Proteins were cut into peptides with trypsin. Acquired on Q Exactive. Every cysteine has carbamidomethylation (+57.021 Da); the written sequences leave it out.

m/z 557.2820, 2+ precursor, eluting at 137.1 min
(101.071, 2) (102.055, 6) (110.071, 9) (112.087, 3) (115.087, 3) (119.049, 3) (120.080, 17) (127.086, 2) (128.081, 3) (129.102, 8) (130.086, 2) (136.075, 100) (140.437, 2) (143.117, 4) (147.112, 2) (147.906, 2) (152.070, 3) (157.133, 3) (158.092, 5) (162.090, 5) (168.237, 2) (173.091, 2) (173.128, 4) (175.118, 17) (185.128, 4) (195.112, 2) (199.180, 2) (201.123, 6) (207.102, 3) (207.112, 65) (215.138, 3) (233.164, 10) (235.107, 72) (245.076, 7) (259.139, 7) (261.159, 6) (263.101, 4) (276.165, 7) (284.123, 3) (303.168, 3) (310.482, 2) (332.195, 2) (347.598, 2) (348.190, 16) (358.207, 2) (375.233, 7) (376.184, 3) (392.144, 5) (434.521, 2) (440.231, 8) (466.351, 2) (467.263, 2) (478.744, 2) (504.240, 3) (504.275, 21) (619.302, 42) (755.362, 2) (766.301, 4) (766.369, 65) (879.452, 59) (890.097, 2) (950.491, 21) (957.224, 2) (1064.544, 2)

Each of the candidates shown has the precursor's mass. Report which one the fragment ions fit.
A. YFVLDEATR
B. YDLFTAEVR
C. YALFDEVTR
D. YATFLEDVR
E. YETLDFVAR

It's C: YALFDEVTR. The b and y ions that match come to 3 for A, 2 for B, 11 for C, 5 for D and 2 for E.

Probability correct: 99%
What each peak is: 102.055: immonium E; 112.087: immonium R-NH3; 120.080: immonium F; 136.075: immonium Y; 157.133: internal AL-CO; 158.092: y1-NH3; 173.128: internal VT-CO; 175.118: y1; 185.128: internal AL; 201.123: internal VT; 207.112: a2; 233.164: internal LF-CO; 235.107: b2; 245.076: internal DE; 259.139: y2-NH3; 261.159: internal LF; 263.101: internal FD; 276.165: y2; 332.195: internal ALF; 348.190: b3; 358.207: y3-NH3; 375.233: y3; 376.184: internal LFD; 392.144: internal FDE; 440.231: y7^2; 504.275: y4; 619.302: y5; 766.369: y6; 879.452: y7; 950.491: y8